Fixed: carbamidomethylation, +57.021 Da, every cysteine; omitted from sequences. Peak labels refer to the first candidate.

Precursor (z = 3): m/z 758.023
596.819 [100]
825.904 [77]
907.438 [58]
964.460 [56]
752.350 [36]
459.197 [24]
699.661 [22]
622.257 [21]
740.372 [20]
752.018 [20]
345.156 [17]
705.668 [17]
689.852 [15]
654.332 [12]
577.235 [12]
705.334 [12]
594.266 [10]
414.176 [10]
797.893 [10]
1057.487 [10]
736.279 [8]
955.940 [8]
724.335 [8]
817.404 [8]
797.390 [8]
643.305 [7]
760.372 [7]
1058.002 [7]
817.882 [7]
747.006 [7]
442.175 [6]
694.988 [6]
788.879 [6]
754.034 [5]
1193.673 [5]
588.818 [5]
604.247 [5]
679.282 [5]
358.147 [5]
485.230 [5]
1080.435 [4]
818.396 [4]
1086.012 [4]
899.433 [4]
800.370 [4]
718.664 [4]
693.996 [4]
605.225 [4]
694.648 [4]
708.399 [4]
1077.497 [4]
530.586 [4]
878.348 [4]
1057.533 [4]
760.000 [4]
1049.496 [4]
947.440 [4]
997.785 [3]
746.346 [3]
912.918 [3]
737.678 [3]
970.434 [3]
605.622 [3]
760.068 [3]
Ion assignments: 708.399 [y5]; 596.819 [y10^2]; 654.332 [y11^2 +D]; 689.852 [y12^2 +A]; 740.372 [y13^2 +T]; 797.390 [y14^2 +N]; 825.904 [y15^2 +G]; 907.438 [y16^2 +Y]; 964.460 [y17^2 +N]; 643.305 [y17^3]; 1057.487 [y18^2 +W]; 705.334 [y18^3]; 1086.012 [y19^2 +G]; 345.156 [b3 +TGW]; 459.197 [b4 +N]; 622.257 [b5 +Y]; 679.282 [b6 +G]; 1080.435 [b10]; 788.879 [y14-17^2]; 817.404 [y15-17^2]; 955.940 [y17-17^2]; 1077.497 [y19-17^2]; 442.175 [b4-17]; 604.247 [b5-18]; 605.225 [b5-17]; 594.266 [a5]; 752.018 [parent-18^3]; 752.350 [parent-17^3]; 358.147 [internal GWN]; 705.668 [y18^3 M+1]; 797.893 [y14^2 M+1]
Plausible peptides: {"TGWNYGNTADPGSDKYKLER": "99%"}
Modified residues: none; Calculated monoisotopic mass: 2271.0556 Da; Backbone bonds with an ion: 11 of 19; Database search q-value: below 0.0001

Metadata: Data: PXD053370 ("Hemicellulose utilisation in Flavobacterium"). The sample was prepared from Flavobacterium sp. F52. Conditions of this sample: strain: DSM2064 (UW101); material: whole cells; medium: minimal A medium with glucose. Digestion: trypsin. Acquisition instrument: Orbitrap Fusion.